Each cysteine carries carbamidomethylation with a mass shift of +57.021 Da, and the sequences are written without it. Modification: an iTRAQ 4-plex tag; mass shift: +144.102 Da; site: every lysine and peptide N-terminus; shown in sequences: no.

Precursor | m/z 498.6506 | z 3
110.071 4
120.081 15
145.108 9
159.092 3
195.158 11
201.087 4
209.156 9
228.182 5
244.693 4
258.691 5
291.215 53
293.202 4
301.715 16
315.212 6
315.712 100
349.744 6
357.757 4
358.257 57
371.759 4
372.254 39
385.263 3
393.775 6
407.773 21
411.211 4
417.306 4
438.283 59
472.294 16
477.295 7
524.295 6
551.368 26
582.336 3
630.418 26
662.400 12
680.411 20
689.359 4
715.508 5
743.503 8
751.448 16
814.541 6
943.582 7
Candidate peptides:
  KVNLAELFK (prob. 99%)
Formula: C62[13C]9H120N15[15N]3O16
Calculated monoisotopic mass: 1492.9343 Da
Mass error: -2.9 ppm
Share of listed intensity explained: 75%
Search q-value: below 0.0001
From protein: Peroxiredoxin-5, mitochondrial (Prdx5, P99029)
Protein positions: 71-79
Protein's organism: Mus musculus
Order not fixed by the main ion series: none
Peak annotations:
- 291.215: y(1)
- 438.283: y(2)
- 551.368: y(3)
- 680.411: y(4)
- 751.448: y(5)
- 417.306: b(1)
- 209.156: b(1) 2+
- 258.691: b(2) 2+
- 630.418: b(3)
- 315.712: b(3) 2+
- 743.503: b(4)
- 372.254: b(4) 2+
- 814.541: b(5)
- 407.773: b(5) 2+
- 943.582: b(6)
- 472.294: b(6) 2+
- 662.400: y(4)-H2O
- 715.508: a(4)
- 201.087: int(AE)
- 120.081: Imm-F
- 145.108: cleaved tag

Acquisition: The sample originates from Mus musculus. The sample: material: sperm; itraq mix: Cmtm4 knockout and wild type. The peptides result from digestion with trypsin. Data were collected on Q Exactive.